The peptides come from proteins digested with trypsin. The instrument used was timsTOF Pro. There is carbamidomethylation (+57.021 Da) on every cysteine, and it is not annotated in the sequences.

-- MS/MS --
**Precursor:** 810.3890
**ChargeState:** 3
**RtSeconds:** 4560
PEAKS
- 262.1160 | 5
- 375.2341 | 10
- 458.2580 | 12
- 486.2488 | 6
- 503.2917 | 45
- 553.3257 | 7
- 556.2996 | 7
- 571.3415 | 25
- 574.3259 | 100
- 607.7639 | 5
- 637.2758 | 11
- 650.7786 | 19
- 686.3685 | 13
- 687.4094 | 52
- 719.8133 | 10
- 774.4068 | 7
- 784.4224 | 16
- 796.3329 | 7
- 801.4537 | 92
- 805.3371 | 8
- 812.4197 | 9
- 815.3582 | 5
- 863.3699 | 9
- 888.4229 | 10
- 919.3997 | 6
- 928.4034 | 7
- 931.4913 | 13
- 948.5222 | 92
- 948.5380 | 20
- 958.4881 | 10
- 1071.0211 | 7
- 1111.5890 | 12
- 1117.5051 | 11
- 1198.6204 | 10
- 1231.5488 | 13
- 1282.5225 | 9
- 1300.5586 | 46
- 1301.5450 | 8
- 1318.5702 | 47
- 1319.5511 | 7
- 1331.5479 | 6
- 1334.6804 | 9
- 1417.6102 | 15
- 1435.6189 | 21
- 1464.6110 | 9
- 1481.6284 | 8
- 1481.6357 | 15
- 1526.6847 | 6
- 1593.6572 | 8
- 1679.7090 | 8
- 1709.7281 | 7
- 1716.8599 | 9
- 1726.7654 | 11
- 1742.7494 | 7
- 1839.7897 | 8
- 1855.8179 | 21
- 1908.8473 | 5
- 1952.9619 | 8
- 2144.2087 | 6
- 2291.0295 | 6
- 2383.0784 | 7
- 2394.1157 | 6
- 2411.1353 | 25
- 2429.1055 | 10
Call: DKLTLDSDNDNSYFNLAQSLR [0.99]
Molecular formula: C103H161N29O39 | Monoisotopic mass: 2428.1506 Da | Bonds covered: 13 of 20 | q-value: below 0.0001 | Order not shown by the fragments: D1-T4, S7-D8, N9-D10, S19-R21
Peak annotations: [(262.1160, "internal-FN"), (375.2341, "y3"), (458.2580, "b4"), (503.2917, "y4"), (553.3257, "b5-H2O"), (556.2996, "y9++"), (571.3415, "b5"), (574.3259, "y5"), (607.7639, "b11-NH3++"), (650.7786, "b12-H2O++"), (686.3685, "b6"), (687.4094, "y6"), (784.4224, "y7-NH3"), (801.4537, "y7"), (863.3699, "b15-NH3++"), (888.4229, "b8"), (919.3997, "b16-H2O++"), (928.4034, "b16++"), (931.4913, "y8-NH3"), (948.5222, "y8"), (1111.5890, "y9"), (1117.5051, "b10"), (1198.6204, "y10"), (1231.5488, "b11"), (1300.5586, "b12-H2O"), (1301.5450, "b12-NH3"), (1318.5702, "b12"), (1464.6110, "b13-NH3"), (1481.6357, "b13"), (1726.7654, "y15-NH3"), (1742.7494, "b15"), (1855.8179, "b16"), (1908.8473, "b17-H2O")]